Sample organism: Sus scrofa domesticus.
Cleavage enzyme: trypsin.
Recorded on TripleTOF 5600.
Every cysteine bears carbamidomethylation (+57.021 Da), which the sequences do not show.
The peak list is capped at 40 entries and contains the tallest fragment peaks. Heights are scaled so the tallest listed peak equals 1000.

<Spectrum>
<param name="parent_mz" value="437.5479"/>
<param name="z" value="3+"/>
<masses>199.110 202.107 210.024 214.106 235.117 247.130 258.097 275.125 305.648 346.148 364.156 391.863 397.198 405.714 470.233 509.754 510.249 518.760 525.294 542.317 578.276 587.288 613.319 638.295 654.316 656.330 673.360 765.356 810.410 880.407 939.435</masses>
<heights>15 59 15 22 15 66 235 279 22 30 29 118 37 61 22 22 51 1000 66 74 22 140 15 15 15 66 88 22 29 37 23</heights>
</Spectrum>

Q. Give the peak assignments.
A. 542.317 [y5], 673.360 [y6 +M], 810.410 [y7 +H], 405.714 [y7++], 470.233 [y8++ +E], 518.760 [y9++ +P], 587.288 [y10++ +H], 391.863 [y10+++], 275.125 [b2 +HH], 525.294 [y5-NH3], 656.330 [y6-NH3], 397.198 [y7-NH3++], 509.754 [y9-H2O++], 510.249 [y9-NH3++], 578.276 [y10-H2O++], 247.130 [a2]

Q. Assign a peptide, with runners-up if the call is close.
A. HHPEHMGGRPR (confidence 99%)